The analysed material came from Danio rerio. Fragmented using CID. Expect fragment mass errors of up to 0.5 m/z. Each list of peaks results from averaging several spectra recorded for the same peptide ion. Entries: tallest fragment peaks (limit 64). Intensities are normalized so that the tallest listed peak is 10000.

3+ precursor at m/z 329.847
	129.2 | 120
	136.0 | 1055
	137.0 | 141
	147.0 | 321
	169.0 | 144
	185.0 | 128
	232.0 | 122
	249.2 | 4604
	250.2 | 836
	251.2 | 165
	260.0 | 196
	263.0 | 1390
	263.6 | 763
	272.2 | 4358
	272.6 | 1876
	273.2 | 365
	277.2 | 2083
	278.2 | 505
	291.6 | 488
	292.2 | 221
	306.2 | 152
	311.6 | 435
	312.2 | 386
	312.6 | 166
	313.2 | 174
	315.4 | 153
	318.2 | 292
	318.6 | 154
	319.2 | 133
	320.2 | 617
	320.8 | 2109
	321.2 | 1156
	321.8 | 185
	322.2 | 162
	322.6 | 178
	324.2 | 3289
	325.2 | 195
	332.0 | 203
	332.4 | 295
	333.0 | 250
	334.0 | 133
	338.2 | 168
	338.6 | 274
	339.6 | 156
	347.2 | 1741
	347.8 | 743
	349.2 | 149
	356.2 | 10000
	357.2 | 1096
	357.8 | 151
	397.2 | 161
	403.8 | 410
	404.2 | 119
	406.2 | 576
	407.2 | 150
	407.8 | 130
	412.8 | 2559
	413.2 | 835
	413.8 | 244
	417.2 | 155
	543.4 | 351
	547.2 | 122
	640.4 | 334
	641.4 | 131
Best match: YLAPHSATK, probability 0.99
Modified residues: none | Calculated monoisotopic mass: 986.5185 Da | Intensity explained: 68% | Backbone bonds with an ion: 6 of 8
Marked peaks:
- 136.0: Y immonium
- 147.0: y1
- 249.2: a2
- 272.2: y5++
- 277.2: b2
- 291.6: b5++
- 320.2: a3
- 320.8: y6++
- 324.2: parent-H2O+++
- 347.2: y7-H2O++
- 356.2: y7++
- 406.2: y4
- 407.2: y4 M+1
- 412.8: y8++
- 543.4: y5
- 640.4: y6
- 641.4: y6 M+1